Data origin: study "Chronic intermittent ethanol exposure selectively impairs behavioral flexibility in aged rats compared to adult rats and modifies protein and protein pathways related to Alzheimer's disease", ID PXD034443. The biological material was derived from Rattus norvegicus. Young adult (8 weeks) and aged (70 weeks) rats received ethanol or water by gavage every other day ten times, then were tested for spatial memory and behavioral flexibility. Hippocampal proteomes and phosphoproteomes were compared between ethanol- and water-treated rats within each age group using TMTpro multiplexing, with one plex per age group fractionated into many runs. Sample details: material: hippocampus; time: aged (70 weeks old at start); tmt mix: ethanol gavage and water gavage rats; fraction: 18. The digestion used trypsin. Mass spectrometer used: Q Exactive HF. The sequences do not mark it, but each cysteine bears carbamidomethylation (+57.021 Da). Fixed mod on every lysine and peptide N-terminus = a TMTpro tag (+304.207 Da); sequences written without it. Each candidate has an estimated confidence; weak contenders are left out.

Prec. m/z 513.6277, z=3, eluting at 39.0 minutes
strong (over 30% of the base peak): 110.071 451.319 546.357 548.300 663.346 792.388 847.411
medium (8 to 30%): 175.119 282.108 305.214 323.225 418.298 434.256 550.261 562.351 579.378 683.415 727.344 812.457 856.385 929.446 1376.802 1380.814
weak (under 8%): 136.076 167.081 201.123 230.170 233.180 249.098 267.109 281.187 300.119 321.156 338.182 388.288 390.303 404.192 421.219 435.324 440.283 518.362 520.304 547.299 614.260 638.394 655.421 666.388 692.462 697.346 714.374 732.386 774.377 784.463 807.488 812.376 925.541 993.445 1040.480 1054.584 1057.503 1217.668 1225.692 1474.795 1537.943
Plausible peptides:
1. ENPSDLQK, 0.99
Mods: only the fixed ones; Formula: C54[13C]14H113N13[15N]4O22; Calculated monoisotopic mass: 1537.8597 Da; Mass error: +1.0 ppm; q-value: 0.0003; Neutral mass: 1537.861 Da
What each peak is: 451.32: y1, 579.38: y2, 692.46: y3, 807.49: y4, 434.26: b1, 548.30: b2, 732.39: b4, 847.41: b5, 562.35: y2-NH3, 714.37: b4-H2O, 520.30: a2, 282.11: PSD-H2O internal, 300.12: PSD internal, 305.21: whole tag